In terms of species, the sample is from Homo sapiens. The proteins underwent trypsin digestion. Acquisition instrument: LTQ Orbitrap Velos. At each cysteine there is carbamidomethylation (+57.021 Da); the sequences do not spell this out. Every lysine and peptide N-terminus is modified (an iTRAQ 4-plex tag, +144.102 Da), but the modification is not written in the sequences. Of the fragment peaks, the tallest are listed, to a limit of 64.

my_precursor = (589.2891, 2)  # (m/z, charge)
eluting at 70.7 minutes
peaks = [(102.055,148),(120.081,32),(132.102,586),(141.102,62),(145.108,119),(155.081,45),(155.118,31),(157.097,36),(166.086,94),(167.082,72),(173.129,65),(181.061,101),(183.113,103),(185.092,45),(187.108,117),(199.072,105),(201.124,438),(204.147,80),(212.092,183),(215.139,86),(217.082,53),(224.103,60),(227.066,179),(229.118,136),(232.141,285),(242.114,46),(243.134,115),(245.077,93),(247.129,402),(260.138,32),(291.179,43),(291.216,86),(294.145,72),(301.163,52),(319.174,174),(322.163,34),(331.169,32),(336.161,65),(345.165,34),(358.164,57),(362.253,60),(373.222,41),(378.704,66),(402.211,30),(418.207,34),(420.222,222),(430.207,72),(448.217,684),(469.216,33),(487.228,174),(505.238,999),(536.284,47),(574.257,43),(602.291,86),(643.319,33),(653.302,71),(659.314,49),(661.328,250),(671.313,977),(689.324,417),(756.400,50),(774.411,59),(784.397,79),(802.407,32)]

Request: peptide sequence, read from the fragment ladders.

At charge 2+, a precursor m/z of 589.2891 gives a neutral mass of 1176.564 Da.

b ladder from the N-terminus, baseline proton = 1.007:
b1 232.141: +231.134 = S with the terminal +144.10
b2 319.174: +87.033 = S
b3 448.217: +129.043 = E
b4 505.238: +57.021 = G
b5 602.291: +97.053 = P
b6 689.324: +87.033 = S
b7 802.407: +113.083 = L/I
From the last b ion up to MH+ less water: 357.15 = a gap (residues unknown)

Sequence with mass gaps: SSEGPSL[357.15]. Each L may be isoleucine.

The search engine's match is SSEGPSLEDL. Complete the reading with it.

357.15 = EDL (calculated 357.154)
Its calculated mass is 1176.563 Da, and the precursor gives 1176.564.

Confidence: secure, 99%
Marked peaks: imm E 102.06; y1 132.10; tag ion 145.11; int. GP 155.08; int. PS-CO 157.10; int. PS-H2O 167.08; int. SL-CO 173.13; int. SL-H2O 183.11; int. PS 185.09; int. SE-H2O 199.07; int. SL 201.12; a1 204.15; int. LE-CO 215.14; int. SE 217.08; int. GPS-H2O 224.10; int. ED-H2O 227.07; y2-H2O 229.12; b1 232.14; int. GPS 242.11; int. LE 243.13; int. ED 245.08; y2 247.13; a2 291.18; b2-H2O 301.16; b2 319.17; y3-H2O 358.16; a3 420.22; b3-H2O 430.21; b3 448.22; b4-H2O 487.23; b4 505.24; b5 602.29; a6 661.33; b6-H2O 671.31; b6 689.32; a7 774.41; b7-H2O 784.40; b7 802.41